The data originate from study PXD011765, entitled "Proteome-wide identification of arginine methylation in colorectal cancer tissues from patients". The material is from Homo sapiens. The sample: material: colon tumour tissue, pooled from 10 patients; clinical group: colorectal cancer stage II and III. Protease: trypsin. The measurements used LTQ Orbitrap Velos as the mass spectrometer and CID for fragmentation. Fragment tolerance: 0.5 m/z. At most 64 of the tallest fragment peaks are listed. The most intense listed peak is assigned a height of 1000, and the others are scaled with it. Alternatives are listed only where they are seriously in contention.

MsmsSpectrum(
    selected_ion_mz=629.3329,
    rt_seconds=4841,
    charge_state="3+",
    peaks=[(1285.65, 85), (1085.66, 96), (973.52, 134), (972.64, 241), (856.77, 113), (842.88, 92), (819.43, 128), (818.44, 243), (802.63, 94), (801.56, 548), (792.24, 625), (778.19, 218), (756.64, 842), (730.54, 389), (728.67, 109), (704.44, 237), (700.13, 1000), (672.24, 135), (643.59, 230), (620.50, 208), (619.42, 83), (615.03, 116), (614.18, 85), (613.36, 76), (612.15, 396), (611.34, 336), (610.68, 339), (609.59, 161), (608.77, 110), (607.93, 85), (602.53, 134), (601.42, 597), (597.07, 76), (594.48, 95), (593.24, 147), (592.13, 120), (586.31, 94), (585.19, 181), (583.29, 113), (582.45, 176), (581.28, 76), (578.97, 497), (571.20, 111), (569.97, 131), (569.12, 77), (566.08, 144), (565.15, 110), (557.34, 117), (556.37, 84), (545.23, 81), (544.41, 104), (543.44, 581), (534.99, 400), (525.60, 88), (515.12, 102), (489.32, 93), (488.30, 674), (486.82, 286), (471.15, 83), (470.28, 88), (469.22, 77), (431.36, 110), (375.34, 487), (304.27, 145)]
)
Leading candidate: W[+31.9898]LVLC[+57.0215]NPGLAEIIAER
Confidence in the match: 85%
Formula: C84H136N22O25S; Mass error: +0.1 ppm; Intensity explained: 67%; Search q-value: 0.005; Source protein: Glycogen phosphorylase, muscle form (PYGM, P00489); Residues: 492-507; Observed mass: 1884.977 Da; Order not fixed by the main ion series: W1-L2, P7-G8
Assignments:
| m/z | ion |
|---|---|
| 304.27 | y_2+ |
| 375.34 | y_3+ |
| 488.30 | y_4+ |
| 601.42 | y_5+ |
| 730.54 | y_6+ |
| 801.56 | y_7+ |
| 534.99 | y_10++ |
| 592.13 | y_11++ |
| 672.24 | y_12++ |
| 728.67 | y_13++ |
| 778.19 | y_14++ |
| 431.36 | b_3+ |
| 704.44 | b_5+ |
| 818.44 | b_6+ |
| 972.64 | b_8+ |
| 1085.66 | b_9+ |
| 543.44 | b_9++ |
| 578.97 | b_10++ |
| 1285.65 | b_11+ |
| 643.59 | b_11++ |
| 700.13 | b_12++ |
| 756.64 | b_13++ |
| 792.24 | b_14++ |
| 856.77 | b_15++ |
| 569.97 | b_10-H2O++ |
| 489.32 | y_4+ isotope |
| 602.53 | y_5+ isotope |
| 802.63 | y_7+ isotope |
| 819.43 | b_6+ isotope |
| 973.52 | b_8+ isotope |